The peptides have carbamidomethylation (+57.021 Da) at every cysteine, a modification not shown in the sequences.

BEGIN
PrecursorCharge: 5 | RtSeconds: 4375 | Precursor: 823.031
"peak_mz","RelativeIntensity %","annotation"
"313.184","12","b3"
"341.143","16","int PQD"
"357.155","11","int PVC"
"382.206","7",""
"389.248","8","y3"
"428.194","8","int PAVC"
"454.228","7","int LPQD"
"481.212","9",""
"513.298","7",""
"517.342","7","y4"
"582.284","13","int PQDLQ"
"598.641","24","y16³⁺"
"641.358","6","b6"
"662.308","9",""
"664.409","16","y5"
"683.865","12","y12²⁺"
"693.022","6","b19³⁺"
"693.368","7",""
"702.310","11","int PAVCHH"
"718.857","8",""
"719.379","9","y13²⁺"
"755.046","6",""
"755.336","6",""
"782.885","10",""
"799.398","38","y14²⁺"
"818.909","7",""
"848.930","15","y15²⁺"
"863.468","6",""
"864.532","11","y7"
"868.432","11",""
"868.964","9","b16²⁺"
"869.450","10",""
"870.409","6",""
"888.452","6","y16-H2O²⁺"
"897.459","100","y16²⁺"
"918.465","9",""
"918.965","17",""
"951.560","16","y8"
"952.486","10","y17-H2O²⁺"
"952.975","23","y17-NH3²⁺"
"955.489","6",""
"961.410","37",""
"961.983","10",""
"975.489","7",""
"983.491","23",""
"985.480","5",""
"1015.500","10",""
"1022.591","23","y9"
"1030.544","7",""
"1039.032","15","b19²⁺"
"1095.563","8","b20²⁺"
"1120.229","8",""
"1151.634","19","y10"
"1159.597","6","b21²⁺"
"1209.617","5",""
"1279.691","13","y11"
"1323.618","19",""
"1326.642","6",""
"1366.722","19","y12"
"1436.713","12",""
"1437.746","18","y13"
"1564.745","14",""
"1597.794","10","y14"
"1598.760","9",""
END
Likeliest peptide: LQAQSLLPAVCHHPALPQDLQPVCASQEASSIFKTLR 0.99
Bond coverage: 18 of 36; Taxon: Homo sapiens; Observed mass: 4110.119 Da; Order taken from the database: L1-A3, Q4-L6, L7-L16, P17-D19, S31-I32, T35-R37

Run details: The sample was taken from Homo sapiens. The protease used was trypsin. Tandem mass spectra were obtained by HCD.